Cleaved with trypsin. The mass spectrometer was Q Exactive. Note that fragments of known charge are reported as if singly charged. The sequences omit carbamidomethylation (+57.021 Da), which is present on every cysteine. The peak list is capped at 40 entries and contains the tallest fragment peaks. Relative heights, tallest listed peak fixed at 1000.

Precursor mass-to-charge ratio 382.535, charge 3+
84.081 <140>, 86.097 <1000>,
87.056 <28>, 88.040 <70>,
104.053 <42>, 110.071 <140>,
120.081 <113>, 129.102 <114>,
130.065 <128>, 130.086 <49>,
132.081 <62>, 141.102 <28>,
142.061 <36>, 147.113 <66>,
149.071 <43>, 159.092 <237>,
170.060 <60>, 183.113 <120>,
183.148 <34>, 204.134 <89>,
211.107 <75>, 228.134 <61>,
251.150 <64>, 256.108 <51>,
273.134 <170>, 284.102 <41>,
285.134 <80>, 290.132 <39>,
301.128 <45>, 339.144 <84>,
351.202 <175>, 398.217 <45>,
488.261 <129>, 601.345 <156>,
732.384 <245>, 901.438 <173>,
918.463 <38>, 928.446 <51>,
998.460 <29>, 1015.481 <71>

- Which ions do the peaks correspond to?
    147.113 y1
  204.134 y2
  351.202 y3
  488.261 y4
  601.345 y5
  732.384 y6
  918.463 y7
  228.134 b2
  129.102 y1-H2O
  130.086 y1-NH3
  901.438 y7-NH3
  1015.481 y8-NH3
  211.107 b2-NH3
  251.150 internal LH
  273.134 internal NW-CO
  285.134 internal HF
  301.128 internal NW
  398.217 internal LHF
  84.081 K-NH3 immonium
  86.097 L/I immonium
  87.056 N immonium
  104.053 M immonium
  110.071 H immonium
  120.081 F immonium
  159.092 W immonium

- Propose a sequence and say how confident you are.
  * LNWMLHFGK (prob. 0.99)